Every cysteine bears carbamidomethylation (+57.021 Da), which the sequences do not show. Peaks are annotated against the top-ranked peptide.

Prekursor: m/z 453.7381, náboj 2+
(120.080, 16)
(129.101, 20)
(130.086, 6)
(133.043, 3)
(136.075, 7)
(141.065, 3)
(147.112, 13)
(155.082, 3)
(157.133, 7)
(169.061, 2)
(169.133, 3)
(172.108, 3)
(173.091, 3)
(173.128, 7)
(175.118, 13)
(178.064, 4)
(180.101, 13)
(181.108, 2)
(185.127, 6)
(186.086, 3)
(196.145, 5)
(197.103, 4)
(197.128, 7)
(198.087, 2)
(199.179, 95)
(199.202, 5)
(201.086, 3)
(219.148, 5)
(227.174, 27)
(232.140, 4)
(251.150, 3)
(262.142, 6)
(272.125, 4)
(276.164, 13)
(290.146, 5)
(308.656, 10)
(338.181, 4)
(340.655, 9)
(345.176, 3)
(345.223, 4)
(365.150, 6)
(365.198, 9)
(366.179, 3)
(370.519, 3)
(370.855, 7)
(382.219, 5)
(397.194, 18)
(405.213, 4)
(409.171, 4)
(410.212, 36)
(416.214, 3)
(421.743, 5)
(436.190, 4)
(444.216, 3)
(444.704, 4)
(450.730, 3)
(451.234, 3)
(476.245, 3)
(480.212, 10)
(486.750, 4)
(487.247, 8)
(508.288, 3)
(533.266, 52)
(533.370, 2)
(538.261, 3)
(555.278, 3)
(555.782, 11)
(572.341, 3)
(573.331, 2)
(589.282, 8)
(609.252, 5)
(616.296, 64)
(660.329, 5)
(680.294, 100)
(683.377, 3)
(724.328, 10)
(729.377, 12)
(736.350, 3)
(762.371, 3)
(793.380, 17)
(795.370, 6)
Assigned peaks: y1 +R at 175.118, y2 +T at 276.164, y3 +E at 405.213, y4 +A at 476.245, y5 +G at 533.266, y6 +M[+15.9949] at 680.294, y6^2 at 340.655, y7 +L at 793.380, y7^2 at 397.194, b2 +IL at 227.174, y6-64^2 at 308.656, y7-64^2 at 365.198, a2 at 199.179, int AE-28 at 173.091, int AE at 201.086
Call: ILM[+15.9949]GAETR
Est. probability: 99%
PTMs: oxidation on M3; Elemental formula: C37H67N11O13S; Monoisotopic mass: 905.4641 Da; Mass error: -2.7 ppm; Explained intensity: 46%; Backbone bonds with an ion: 7 of 7; From protein: Chromodomain-helicase-DNA-binding protein 1 (chd-1, O17909); Position in protein: 917-924; Organism: Caenorhabditis elegans

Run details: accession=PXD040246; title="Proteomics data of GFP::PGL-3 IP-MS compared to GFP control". Sample: Caenorhabditis elegans. Conditions of this sample: material: embryos; treatment: heat stress (26 °C); extract: GFP-Trap immunoprecipitation. Proteolysis was carried out with trypsin. Instrument used: Orbitrap Exploris 480. Fragmentation used: HCD.